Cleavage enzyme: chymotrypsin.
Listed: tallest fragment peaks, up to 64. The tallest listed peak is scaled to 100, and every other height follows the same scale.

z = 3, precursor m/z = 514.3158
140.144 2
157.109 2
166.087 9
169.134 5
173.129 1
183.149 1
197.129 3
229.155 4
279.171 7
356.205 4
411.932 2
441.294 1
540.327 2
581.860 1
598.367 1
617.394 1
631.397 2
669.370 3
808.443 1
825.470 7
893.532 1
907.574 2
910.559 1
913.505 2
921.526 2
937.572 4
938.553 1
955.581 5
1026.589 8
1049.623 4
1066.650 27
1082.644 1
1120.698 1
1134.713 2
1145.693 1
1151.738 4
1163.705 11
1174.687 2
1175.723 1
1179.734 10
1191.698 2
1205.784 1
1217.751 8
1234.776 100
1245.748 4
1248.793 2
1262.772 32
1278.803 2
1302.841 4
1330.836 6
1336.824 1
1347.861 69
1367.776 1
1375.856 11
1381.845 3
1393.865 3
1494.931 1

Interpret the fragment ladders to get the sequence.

For precursor m/z 514.3158 and charge 3+: neutral mass 1539.926 Da.

Beginning at a proton (1.007), read the b ions from the N-terminus:
b? 356.205: +355.198 = an unread stretch
b? 540.327: +184.122 = maybe A + L/I; order not shown
b? 669.370: +129.043 = E
b? 825.470: +156.100 = R
b? 938.553: +113.083 = L/I
b? 1066.650: +128.097 = K
b? 1163.705: +97.055 = P
b? 1262.772: +99.067 = V
b? 1375.856: +113.084 = L/I
Whole peptide (MH+, less water) minus the last b ion: 147.07 = F

Together the steps give (355.198 Da)(184.122 Da)ERLKPVLF, with each open stretch written as its mass. I and L are not distinguished.

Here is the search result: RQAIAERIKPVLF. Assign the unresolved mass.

- RQA: calculated 355.197, observed 355.198
- IA: calculated 184.121, observed 184.122
The whole peptide comes to 1539.925 Da, against 1539.926 measured.

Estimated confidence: 99%
Explained peaks:
mz,ion
166.087,y1
279.171,y2
356.205,b3
540.327,b5
669.370,b6
825.470,b7
938.553,b8
1066.650,b9
1163.705,b10
1262.772,b11
1375.856,b12
808.443,b7-NH3
921.526,b8-NH3
1049.623,b9-NH3
1145.693,b10-H2O
1245.748,b11-NH3
910.559,a8
1234.776,a11
1347.861,a12